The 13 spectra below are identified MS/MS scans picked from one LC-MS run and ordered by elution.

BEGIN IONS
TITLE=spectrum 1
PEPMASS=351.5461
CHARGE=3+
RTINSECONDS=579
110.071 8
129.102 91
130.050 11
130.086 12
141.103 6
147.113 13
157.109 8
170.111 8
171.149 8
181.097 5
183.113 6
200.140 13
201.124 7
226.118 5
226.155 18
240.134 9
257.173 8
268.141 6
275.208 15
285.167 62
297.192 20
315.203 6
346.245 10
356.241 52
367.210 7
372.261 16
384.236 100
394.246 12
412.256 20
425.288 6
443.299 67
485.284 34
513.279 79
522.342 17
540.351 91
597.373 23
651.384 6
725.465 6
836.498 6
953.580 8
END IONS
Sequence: RQVEPPAKK
How sure: high, 99%
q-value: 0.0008
Protein's organism: Homo sapiens
Peak annotations:
* 384.236 = b3
* 540.351 = y5
* 129.102 = y1-H2O
* 513.279 = b4
* 443.299 = y4
* 285.167 = b2
* 356.241 = a3
* 485.284 = a4
* 297.192 = internal-PAK
* 275.208 = y2
* 200.140 = internal-AK
* 147.113 = y1
* 394.246 = internal-PPAK
* 130.086 = y1-NH3
* 346.245 = y3
* 257.173 = a2
* 367.210 = b3-NH3
* 651.384 = y6-H2O
* 268.141 = b2-NH3
* 425.288 = y4-H2O
Another precursor seems to contribute: VVEKPQPKK/3 at m/z 351.55, with y3 372.261, y5 597.373, y6 725.465, y8 953.580

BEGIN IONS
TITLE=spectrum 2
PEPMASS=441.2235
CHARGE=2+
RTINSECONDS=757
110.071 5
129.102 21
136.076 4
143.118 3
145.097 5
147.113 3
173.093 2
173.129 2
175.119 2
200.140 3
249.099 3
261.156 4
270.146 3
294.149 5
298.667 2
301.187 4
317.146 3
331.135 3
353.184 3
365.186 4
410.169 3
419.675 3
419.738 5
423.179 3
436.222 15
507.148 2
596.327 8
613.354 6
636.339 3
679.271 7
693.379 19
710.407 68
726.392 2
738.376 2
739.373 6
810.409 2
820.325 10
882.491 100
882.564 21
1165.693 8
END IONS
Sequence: ASSSIAAKM(+15.99)
How sure: fairly high, 90%
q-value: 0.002
Protein's organism: Homo sapiens
Peak annotations:
* 436.222 = y4
* 294.149 = y2
* 301.187 = y3-CH4SO
* 365.186 = y3
* 636.339 = y6
* 353.184 = y7-H2O(2+)
* 810.409 = y8

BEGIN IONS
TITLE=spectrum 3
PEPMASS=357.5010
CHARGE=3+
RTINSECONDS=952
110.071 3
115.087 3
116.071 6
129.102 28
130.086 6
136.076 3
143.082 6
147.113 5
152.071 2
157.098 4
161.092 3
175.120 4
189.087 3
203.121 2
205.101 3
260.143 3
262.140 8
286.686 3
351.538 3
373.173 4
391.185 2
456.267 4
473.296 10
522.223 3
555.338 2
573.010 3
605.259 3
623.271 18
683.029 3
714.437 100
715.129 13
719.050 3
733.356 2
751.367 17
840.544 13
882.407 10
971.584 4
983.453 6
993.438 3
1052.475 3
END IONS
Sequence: STMKTMEDK
How sure: high, 99%
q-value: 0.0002
Protein's organism: Homo sapiens
Peak annotations:
* 129.102 = y1-H2O
* 623.271 = y5
* 751.367 = y6
* 882.407 = y7
* 262.140 = y2
* 983.453 = y8
* 130.086 = y1-NH3
* 147.113 = y1
* 373.173 = y3-H2O
* 189.087 = b2
* 161.092 = a2
* 605.259 = y5-H2O
* 522.223 = y4
* 391.185 = y3
* 733.356 = y6-H2O

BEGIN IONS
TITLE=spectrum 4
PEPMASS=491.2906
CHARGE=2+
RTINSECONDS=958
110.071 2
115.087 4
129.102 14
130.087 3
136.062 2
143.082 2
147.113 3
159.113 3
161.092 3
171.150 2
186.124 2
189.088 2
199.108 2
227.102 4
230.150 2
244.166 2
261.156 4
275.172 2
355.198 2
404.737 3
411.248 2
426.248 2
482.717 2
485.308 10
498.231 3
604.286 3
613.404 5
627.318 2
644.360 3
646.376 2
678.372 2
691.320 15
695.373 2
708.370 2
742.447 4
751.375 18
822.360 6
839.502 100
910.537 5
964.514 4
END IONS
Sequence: AAPEKPLAGK
How sure: high, 99%
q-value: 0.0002
Protein's organism: Homo sapiens
Peak annotations:
* 839.502 = y8
* 129.102 = y1-H2O
* 485.308 = y5
* 910.537 = y9
* 613.404 = y6
* 227.102 = internal-PE
* 742.447 = y7
* 115.087 = a2
* 130.087 = y1-NH3
* 147.113 = y1
* 275.172 = y3
* 199.108 = internal-PE-CO
* 355.198 = internal-PEK
* 411.248 = y8-H2O(2+)
* 143.082 = b2
* 186.124 = y2-H2O

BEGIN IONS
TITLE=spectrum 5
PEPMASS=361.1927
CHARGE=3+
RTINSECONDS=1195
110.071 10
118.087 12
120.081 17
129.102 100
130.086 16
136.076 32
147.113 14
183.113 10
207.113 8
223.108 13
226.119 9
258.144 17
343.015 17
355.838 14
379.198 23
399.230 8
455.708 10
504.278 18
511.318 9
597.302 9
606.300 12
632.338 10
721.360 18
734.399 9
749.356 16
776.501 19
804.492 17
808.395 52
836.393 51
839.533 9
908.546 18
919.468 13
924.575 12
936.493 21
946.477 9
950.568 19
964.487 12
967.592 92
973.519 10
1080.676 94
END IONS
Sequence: KSYAQRTEV
How sure: fairly high, 90%
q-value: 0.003
Protein's organism: Homo sapiens
Peak annotations:
* 136.076 = Imm-Y
* 379.198 = b3
* 936.493 = a8
* 504.278 = y4
* 964.487 = b8
* 118.087 = y1
* 632.338 = y5
* 946.477 = b8-H2O
* 734.399 = b6

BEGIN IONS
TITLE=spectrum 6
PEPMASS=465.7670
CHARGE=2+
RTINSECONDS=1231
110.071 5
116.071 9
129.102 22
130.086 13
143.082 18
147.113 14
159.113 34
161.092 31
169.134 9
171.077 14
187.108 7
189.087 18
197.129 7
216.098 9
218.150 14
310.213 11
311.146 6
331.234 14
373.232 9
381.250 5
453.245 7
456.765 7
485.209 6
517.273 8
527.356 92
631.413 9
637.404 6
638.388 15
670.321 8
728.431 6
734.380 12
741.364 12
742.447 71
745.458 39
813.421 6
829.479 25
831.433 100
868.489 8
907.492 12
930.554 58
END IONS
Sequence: TSSQPVIAK
How sure: high, 99%
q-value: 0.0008
Protein's organism: Homo sapiens
Peak annotations:
* 527.356 = y5
* 742.447 = y7
* 161.092 = a2
* 829.479 = y8
* 129.102 = y1-H2O
* 189.087 = b2
* 638.388 = y6-NH3
* 171.077 = b2-H2O
* 331.234 = y3
* 218.150 = y2
* 147.113 = y1
* 130.086 = y1-NH3
* 310.213 = internal-PVI
* 216.098 = internal-SQ
* 169.134 = internal-PV-CO
* 197.129 = internal-PV
* 456.765 = p-H2O(2+)
* 381.250 = internal-PVIA

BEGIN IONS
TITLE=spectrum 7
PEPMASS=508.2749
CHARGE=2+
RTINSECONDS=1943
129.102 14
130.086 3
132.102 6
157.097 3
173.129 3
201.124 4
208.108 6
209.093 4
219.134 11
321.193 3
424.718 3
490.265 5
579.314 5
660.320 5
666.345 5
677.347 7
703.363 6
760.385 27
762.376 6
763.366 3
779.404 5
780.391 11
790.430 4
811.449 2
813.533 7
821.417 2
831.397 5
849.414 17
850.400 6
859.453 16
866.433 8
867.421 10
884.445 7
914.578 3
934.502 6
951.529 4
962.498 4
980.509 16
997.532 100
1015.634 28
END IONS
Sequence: GVVGGEIQEK
How sure: fairly high, 90%
Alternative assignments: QPIKESNSL, very low, 5%
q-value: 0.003
Protein's organism: Homo sapiens
Peak annotations (top candidate):
* 760.385 = y7
* 859.453 = y8
* 129.102 = a2
* 703.363 = y6
* 130.086 = y1-NH3
* 157.097 = b2

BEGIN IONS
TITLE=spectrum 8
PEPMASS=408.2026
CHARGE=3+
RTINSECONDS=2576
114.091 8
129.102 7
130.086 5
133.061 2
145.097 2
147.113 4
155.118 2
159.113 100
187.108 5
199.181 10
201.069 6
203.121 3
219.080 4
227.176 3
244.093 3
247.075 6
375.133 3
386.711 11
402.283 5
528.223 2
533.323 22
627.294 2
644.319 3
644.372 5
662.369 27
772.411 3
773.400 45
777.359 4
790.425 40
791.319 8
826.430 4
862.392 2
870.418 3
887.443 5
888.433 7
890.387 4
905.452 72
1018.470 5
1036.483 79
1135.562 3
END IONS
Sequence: SVMDQEMRVK
How sure: high, 99%
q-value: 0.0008
Protein's organism: Homo sapiens
Peak annotations:
* 159.113 = a2
* 1036.483 = y8
* 905.452 = y7
* 773.400 = y6-NH3
* 790.425 = y6
* 662.369 = y5
* 533.323 = y4
* 386.711 = y6-H2O(2+)
* 888.433 = y7-NH3
* 129.102 = y1-H2O
* 247.075 = internal-MD
* 187.108 = b2
* 887.443 = y7-H2O
* 402.283 = y3
* 130.086 = y1-NH3
* 147.113 = y1
* 219.080 = internal-MD-CO
* 375.133 = internal-MDQ
* 244.093 = internal-DQ
* 1135.562 = y9
* 772.411 = y6-H2O

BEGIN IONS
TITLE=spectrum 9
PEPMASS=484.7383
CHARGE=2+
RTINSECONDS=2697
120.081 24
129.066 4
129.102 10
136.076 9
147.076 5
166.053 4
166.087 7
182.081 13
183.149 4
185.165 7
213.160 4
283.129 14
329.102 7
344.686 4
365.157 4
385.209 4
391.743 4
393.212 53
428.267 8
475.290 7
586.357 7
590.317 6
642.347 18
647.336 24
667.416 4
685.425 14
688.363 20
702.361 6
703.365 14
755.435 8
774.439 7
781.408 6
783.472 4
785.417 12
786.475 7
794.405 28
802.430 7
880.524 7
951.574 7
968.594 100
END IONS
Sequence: SSFGDLGSAK
How sure: fairly high, 90%
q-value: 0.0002
Protein's organism: Homo sapiens
Peak annotations:
* 794.405 = y8
* 120.081 = Imm-F
* 647.336 = y7
* 129.102 = y1-H2O
* 475.290 = y5
* 590.317 = y6
* 147.076 = a2

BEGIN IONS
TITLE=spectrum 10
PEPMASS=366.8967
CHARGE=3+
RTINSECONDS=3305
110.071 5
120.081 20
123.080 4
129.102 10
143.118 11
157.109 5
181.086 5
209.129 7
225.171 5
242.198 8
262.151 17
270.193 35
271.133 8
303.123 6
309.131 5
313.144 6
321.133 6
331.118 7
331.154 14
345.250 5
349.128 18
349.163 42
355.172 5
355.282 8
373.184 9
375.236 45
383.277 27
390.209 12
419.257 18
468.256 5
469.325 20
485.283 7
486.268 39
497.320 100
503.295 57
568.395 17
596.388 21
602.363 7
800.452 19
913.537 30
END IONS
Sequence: RILNVQSRL
How sure: high, 99%
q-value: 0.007
Protein's organism: Homo sapiens
Peak annotations:
* 497.320 = b4
* 503.295 = y4
* 375.236 = y3
* 486.268 = y4-NH3
* 270.193 = b2
* 383.277 = b3
* 596.388 = b5
* 469.325 = a4
* 568.395 = a5
* 355.282 = a3
* 242.198 = a2
* 485.283 = y4-H2O
* 602.363 = y5

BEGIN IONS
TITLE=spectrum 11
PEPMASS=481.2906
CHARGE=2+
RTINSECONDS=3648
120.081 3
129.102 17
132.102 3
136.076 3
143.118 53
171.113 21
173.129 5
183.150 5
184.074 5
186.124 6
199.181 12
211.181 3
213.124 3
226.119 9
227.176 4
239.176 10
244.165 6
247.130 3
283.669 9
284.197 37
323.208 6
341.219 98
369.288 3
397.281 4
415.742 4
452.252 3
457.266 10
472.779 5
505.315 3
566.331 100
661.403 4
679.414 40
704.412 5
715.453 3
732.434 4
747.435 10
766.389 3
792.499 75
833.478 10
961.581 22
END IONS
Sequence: KTFKPIDL
How sure: fairly high, 90%
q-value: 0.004
Protein's organism: Homo sapiens
Peak annotations:
* 833.478 = y7
* 457.266 = y4
* 472.779 = p-NH3(2+)
* 415.742 = b7(2+)
* 732.434 = y6
* 120.081 = Imm-F
* 132.102 = y1
* 715.453 = b6
* 213.124 = b2-NH3
* 505.315 = b4
* 247.130 = y2

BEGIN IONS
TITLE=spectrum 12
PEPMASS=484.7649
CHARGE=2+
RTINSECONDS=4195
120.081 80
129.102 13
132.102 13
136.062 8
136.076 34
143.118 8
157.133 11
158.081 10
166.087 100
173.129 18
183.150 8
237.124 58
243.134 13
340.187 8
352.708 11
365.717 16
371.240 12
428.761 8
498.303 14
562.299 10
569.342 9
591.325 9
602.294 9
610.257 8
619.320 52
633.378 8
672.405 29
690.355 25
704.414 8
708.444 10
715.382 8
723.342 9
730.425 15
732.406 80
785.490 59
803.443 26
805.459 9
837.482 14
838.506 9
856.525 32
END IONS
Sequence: YGKNVGIAF
How sure: high, 99%
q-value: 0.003
Protein's organism: Homo sapiens
Peak annotations:
* 166.087 = y1
* 120.081 = Imm-F
* 732.406 = b7
* 237.124 = y2
* 619.320 = b6
* 136.076 = Imm-Y
* 803.443 = b8
* 562.299 = b5
* 602.294 = b6-NH3
* 591.325 = a6
* 805.459 = y8
* 715.382 = b7-NH3
* 704.414 = a7

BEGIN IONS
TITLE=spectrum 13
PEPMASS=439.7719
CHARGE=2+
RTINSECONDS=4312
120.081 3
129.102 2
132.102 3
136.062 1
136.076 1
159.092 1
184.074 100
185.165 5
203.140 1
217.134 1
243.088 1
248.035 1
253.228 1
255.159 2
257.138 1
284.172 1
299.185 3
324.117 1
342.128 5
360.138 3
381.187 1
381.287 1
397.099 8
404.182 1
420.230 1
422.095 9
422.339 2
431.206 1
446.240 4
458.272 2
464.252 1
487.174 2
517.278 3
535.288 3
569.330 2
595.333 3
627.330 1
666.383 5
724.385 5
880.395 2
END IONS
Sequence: LVPPPATAL
How sure: fairly high, 90%
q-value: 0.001
Protein's organism: Homo sapiens
Peak annotations:
* 666.383 = y7
* 185.165 = a2
* 132.102 = y1
* 569.330 = y6
* 203.140 = y2

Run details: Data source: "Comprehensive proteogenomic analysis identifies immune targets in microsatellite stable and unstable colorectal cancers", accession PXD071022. The analysed material came from Homo sapiens. Conditions of this sample: material: primary tumor tissue (colon); clinical group: colorectal adenocarcinoma; extract: HLA class I peptides (W6/32 immunoprecipitation). These are peptides measured without any protease digest. The spectra were recorded on Orbitrap Ascend.